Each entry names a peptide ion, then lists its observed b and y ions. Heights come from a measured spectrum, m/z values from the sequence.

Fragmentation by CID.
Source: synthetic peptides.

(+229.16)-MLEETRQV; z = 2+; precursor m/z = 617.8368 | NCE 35
246.145:2 (y2)
361.211:17 (b1)
402.246:2 (y3)
474.295:15 (b2)
495.268:72 (b6++)
503.294:96 (y4)
559.297:23 (b7++)
603.337:37 (b3)
632.336:16 (y5)
732.380:100 (b4)
761.379:11 (y6)
833.428:13 (b5)
874.463:24 (y7)
989.529:3 (b6)

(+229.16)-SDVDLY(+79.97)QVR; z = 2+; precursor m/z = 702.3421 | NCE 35
274.187:1 (y2)
317.202:6 (b1)
402.246:3 (y3)
432.229:58 (b2)
531.298:15 (b3)
645.276:12 (y4)
646.325:98 (b4)
758.360:100 (y5)
759.409:52 (b5)
873.387:19 (y6)
972.455:46 (y7)
1002.438:10 (b6)
1087.482:7 (y8)
1130.497:13 (b7)
1229.565:17 (b8)

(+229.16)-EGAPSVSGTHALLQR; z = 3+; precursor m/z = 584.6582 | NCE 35
175.119:7 (y1)
300.695:3 (y5++)
303.178:10 (y2)
359.213:7 (b1)
369.224:39 (y6++)
416.262:30 (y3)
419.748:20 (y7++)
448.259:21 (y8++)
487.271:54 (b3)
491.775:27 (y9++)
529.346:64 (y4)
541.309:20 (y10++)
576.796:19 (b10++)
600.383:100 (y5)
612.315:64 (b11++)
633.352:20 (y12++)
668.857:31 (b12++)
671.356:51 (b5)
697.381:13 (y14++)
725.399:33 (b13++)
737.442:57 (y6)
770.425:39 (b6)
789.428:34 (b14++)
838.489:13 (y7)
857.457:20 (b7)
895.511:24 (y8)
914.478:13 (b8)
982.543:33 (y9)
1015.526:27 (b9)
1081.611:1 (y10)
1168.643:1 (y11)

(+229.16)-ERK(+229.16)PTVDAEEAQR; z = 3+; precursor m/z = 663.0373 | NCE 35
303.178:2 (y2)
359.213:2 (b1)
374.215:12 (y3)
409.686:2 (y7++)
436.790:6 (b3++)
485.316:1 (b4++)
503.257:10 (y4)
509.744:1 (y9++)
515.314:2 (b2)
535.840:2 (b5++)
558.270:2 (y10++)
585.374:6 (b6++)
632.300:39 (y5)
642.887:100 (b7++)
678.406:4 (b8++)
703.337:28 (y6)
736.899:5 (y11++)
742.927:17 (b9++)
807.449:25 (b10++)
814.950:5 (y12++)
818.364:4 (y7)
842.967:10 (b11++)
872.572:2 (b3)
906.996:21 (b12++)
917.432:20 (y8)
1115.533:3 (y10)
1169.741:2 (b6)

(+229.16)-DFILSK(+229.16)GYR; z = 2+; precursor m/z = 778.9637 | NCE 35
345.197:8 (b1)
376.734:6 (y4++)
395.204:1 (y3)
476.793:2 (y6++)
492.266:8 (b2)
533.335:2 (y7++)
581.865:2 (b6++)
605.350:9 (b3)
606.869:100 (y8++)
610.376:2 (b7++)
691.908:8 (b8++)
718.434:7 (b4)
752.462:4 (y4)
805.466:1 (b5)
839.494:8 (y5)
952.578:9 (y6)
1065.662:6 (y7)
1212.730:11 (y8)
1219.745:1 (b7)
1382.808:8 (b8)

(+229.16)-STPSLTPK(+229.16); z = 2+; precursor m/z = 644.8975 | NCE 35
317.202:21 (b1)
344.234:3 (y4++)
376.276:25 (y1)
387.750:5 (y5++)
418.250:52 (b2)
436.276:2 (y6++)
473.328:100 (y2)
486.800:5 (y7++)
515.303:6 (b3)
574.376:26 (y3)
602.335:53 (b4)
687.460:17 (y4)
715.419:22 (b5)
774.492:6 (y5)
816.466:50 (b6)
871.545:81 (y6)
913.519:2 (b7)
972.593:13 (y7)

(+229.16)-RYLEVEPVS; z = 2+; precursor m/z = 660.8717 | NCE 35
205.118:2 (y2)
302.171:19 (y3)
386.271:3 (b1)
396.234:17 (b4++)
431.214:2 (y4)
445.768:10 (b5++)
510.290:62 (b6++)
530.282:5 (y5)
549.335:2 (b2)
558.816:78 (b7++)
608.350:100 (b8++)
791.461:12 (b4)
890.530:18 (b5)
1019.572:71 (b6)

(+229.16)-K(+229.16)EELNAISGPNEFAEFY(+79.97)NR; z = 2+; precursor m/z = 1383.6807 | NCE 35
532.192:2 (y3)
587.428:11 (b1)
679.260:10 (y4)
683.777:1 (y10++)
716.471:13 (b2)
755.804:2 (y12++)
808.303:1 (y5)
812.346:1 (y13++)
845.513:15 (b3)
879.340:9 (y6)
944.514:2 (b13++)
958.597:14 (b4)
961.428:2 (y16++)
980.033:4 (b14++)
1025.949:1 (y17++)
1026.408:18 (y7)
1044.554:6 (b15++)
1072.640:23 (b5)
1090.470:4 (y18++)
1118.089:4 (b16++)
1143.677:34 (b6)
1155.451:4 (y8)
1239.603:7 (b17++)
1256.761:71 (b7)
1269.494:9 (y9)
1296.625:8 (b18++)
1343.793:100 (b8)
1366.546:16 (y10)
1400.815:11 (b9)
1423.568:19 (y11)
1497.868:2 (b10)
1510.600:36 (y12)
1611.911:8 (b11)
1623.684:10 (y13)
1694.721:12 (y14)
1740.953:16 (b12)
1808.764:7 (y15)
1888.022:8 (b13)
1921.848:7 (y16)
1959.059:8 (b14)

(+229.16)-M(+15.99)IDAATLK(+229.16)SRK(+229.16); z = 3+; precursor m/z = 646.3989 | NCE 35
376.276:60 (y1)
605.317:20 (b3)
619.409:100 (y3)
631.421:80 (y7++)
666.940:80 (y8++)
780.995:20 (y10++)
781.460:40 (b10++)

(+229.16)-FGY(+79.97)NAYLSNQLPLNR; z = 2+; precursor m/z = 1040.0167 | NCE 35
377.239:13 (b1)
402.246:2 (y3)
434.260:9 (b2)
499.299:100 (y4)
612.383:29 (y5)
677.290:10 (b3)
740.441:15 (y6)
791.333:31 (b4)
854.484:27 (y7)
862.370:34 (b5)
941.516:68 (y8)
1025.433:29 (b6)
1054.600:42 (y9)
1138.517:55 (b7)
1217.664:33 (y10)
1225.549:4 (b8)
1288.701:26 (y11)
1339.592:17 (b9)
1402.744:14 (y12)
1467.651:31 (b10)
1580.735:77 (b11)
1645.773:4 (y13)
1677.788:1 (b12)
1702.795:15 (y14)
1790.872:6 (b13)
1904.915:13 (b14)

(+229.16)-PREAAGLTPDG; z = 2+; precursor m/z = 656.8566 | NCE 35
288.119:32 (y3)
389.167:9 (y4)
406.235:2 (b6++)
462.777:10 (b7++)
483.324:2 (b2)
513.301:45 (b8++)
561.827:4 (b9++)
612.367:7 (b3)
619.341:100 (b10++)
630.309:3 (y7)
683.404:3 (b4)
754.441:4 (b5)
811.462:3 (b6)
924.546:19 (b7)
1025.594:50 (b8)